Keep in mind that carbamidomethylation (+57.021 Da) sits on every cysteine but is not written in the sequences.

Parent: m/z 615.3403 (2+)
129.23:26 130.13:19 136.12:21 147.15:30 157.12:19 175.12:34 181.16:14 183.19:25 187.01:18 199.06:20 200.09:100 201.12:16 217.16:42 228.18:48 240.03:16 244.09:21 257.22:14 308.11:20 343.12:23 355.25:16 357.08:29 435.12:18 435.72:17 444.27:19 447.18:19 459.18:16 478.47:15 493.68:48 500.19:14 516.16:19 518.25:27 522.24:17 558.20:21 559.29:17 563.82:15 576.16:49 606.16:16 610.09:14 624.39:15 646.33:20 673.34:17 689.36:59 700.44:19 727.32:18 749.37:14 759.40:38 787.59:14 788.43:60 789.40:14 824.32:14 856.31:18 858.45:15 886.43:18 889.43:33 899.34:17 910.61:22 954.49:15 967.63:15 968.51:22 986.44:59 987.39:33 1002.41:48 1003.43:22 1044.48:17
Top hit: NLDQLKELEK (0.99)
Mass error: -0.2 ppm | Matched intensity: 27% | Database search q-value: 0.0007 | From protein: Alpha-1,4 glucan phosphorylase (Tery_3694, Q10YB9) | Organism: Trichodesmium erythraeum | Observed mass: 1228.666 Da
Identified fragments:
147.15	y1
518.25	y4
646.33	y5
759.40	y6
444.27	y7²⁺
1002.41	y8
228.18	b2
343.12	b3
954.49	b8
500.19	y4-H2O
824.32	b7-NH3
200.09	a2
606.16	precursor-H2O²⁺
1003.43	y8+i

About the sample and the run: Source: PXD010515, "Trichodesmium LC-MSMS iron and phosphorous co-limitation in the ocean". The sample is from Trichodesmium erythraeum IMS101. Recorded for this sample: strain: IMS101. The digesting enzyme was trypsin. Acquisition was done on Orbitrap Fusion. MS2 resolution: low (0.5 m/z tolerance).